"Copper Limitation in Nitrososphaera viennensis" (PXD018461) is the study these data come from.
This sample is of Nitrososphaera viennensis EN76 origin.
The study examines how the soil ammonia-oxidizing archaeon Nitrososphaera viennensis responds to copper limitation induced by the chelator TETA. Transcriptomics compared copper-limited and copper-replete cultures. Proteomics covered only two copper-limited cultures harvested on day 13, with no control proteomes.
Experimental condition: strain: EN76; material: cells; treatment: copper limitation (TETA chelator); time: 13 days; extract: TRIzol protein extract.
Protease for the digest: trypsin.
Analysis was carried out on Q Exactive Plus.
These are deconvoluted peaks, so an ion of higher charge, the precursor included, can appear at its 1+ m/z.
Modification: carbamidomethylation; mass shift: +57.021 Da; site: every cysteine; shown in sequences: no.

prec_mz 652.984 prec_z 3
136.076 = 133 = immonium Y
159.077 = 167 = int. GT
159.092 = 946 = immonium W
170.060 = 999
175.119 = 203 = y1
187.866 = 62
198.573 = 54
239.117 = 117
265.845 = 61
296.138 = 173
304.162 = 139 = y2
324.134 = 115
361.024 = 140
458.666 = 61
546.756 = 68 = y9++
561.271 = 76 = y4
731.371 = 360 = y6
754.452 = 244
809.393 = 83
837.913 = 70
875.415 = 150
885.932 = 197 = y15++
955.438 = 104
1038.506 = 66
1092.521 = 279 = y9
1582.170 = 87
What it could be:
#1 WPGTYLFHSHGLQEER | 0.90
PTMs: none
Elemental formula: C90H125N25O25
Share of listed intensity explained: 50%
Backbone bonds with an ion: 6 of 15
Source protein: Copper-containing nitrite reductase (aniA, A0A060HSA2)
Species: Nitrososphaera viennensis
Measured neutral mass: 1955.930 Da